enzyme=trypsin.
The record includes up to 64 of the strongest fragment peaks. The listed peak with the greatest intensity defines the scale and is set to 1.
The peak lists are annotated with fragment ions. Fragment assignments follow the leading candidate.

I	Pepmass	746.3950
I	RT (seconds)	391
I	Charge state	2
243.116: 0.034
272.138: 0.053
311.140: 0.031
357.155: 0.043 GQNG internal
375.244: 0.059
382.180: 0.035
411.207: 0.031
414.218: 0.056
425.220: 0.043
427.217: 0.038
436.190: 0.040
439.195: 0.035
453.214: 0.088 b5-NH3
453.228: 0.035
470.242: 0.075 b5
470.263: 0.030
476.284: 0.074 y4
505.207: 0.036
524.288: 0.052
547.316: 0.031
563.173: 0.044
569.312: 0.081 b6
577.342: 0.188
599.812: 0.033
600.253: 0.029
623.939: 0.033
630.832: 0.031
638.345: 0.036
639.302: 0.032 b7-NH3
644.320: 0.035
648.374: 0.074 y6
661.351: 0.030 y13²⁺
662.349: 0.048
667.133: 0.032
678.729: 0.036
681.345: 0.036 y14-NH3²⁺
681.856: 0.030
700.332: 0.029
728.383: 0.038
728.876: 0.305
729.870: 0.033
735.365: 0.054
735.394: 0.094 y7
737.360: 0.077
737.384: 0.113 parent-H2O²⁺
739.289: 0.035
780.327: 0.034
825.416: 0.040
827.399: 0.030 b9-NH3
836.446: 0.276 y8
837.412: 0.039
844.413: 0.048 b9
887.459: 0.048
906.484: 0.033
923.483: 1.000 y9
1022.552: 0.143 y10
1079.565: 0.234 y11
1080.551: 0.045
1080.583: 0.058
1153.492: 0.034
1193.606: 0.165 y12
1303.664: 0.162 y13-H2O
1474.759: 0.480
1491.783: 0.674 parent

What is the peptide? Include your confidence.
IGQNGVSTSATTSLR
Match confidence: 99%

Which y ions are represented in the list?
y4, y6, y7, y8, y9, y10, y11, y12 and y13.

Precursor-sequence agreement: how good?
Theory gives m/z 746.3917; the error is then +4.4 ppm.

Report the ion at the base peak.
Identity of m/z 923.483: y9 - the last 9 residues (STSATTSLR), charge 1+.

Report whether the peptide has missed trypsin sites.
Zero missed sites.